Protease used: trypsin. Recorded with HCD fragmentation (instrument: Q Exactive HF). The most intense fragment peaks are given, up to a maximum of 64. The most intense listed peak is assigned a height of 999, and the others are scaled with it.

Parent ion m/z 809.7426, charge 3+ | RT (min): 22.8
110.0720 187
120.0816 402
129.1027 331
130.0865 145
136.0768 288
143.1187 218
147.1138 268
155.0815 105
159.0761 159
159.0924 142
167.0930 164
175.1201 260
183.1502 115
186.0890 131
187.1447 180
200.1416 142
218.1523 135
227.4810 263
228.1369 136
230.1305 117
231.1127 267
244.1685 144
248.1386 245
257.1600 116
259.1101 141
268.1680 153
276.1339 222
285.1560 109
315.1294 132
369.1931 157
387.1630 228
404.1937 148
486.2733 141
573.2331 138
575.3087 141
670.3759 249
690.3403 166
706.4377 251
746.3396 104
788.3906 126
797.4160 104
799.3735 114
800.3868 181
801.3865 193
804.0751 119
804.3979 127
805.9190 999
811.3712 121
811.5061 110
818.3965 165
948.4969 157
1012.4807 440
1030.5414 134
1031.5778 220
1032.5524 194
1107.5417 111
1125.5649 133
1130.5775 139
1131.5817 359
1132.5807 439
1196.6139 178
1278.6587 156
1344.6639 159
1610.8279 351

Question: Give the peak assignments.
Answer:
y1 +K	147.1138
y2 +A	218.1523
y6	575.3087
y7 +D	690.3403
y8 +Q	818.3965
y9 +H(cam)	1012.4807
y10 +I	1125.5649
y11 +A	1196.6139
y15	1610.8279
y15++	805.9190
b2 +QF	276.1339
b3 +Q	404.1937
y1-H2O	129.1027
y1-NH3	130.0865
y5-H2O	486.2733
y8-H2O	800.3868
y10-H2O	1107.5417
y15-NH3++	797.4160
b2-NH3	259.1101
b3-NH3	387.1630
b5-NH3	573.2331
b8-H2O	799.3735
a2	248.1386
precursor-NH3+++	804.0751
int(PG)	155.0815
int(TG)	159.0761
int(GQ)	186.0890
int(PGL)	268.1680
int(GAGV)	285.1560
int(QEG)	315.1294
imm(H)	110.0720
imm(F)	120.0816

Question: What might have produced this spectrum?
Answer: QFQEGAGVPGLFAIH(cam)QDATGQAK
ID confidence: 0.90
Other possibilities: none in contention